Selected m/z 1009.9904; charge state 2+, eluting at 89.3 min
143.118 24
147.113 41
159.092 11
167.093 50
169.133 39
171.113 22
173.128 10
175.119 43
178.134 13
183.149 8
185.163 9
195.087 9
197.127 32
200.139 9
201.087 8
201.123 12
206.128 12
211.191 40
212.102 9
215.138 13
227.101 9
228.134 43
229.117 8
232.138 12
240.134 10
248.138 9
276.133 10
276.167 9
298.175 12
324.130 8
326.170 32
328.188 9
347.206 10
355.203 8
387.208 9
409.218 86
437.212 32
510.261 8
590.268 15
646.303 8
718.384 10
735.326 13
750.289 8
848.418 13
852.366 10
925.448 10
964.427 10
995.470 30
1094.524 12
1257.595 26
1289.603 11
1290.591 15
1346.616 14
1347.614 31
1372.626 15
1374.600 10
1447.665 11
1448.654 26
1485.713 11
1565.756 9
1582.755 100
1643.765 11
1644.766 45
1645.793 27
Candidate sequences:
1. LEGHPIDYVFLGAC[Carbamidomethyl]TNGR (confidence 0.99)
Mods: carbamidomethylation on C14 | Theoretical neutral mass: 2017.9680 Da | Measured neutral mass: 2017.966 Da
Identified fragments: 175.119: y1 | 215.138: a2 | 232.138: y2 | 324.130: EGH internal | 326.170: PID internal | 409.218: a4 | 437.212: b4 | 735.326: y7 | 848.418: y8 | 925.448: b8 | 995.470: y9 | 1094.524: y10 | 1257.595: y11 | 1372.626: y12 | 1485.713: y13 | 1565.756: y14-NH3 | 1582.755: y14

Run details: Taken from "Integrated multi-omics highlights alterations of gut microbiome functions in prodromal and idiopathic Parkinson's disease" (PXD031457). Fecal proteins reduced (DTT), alkylated (iodoacetamide), SP3 bead clean-up, trypsin digestion, two peptide elution fractions; nanoLC on Acclaim PepMap C18 coupled via TriVersa NanoMate to Q Exactive HF, full MS 350-1550 m/z at 120,000 resolution, label-free. The sample: organism: human gut metagenome; material: feces. Cleaved with trypsin. The data come from Q Exactive HF.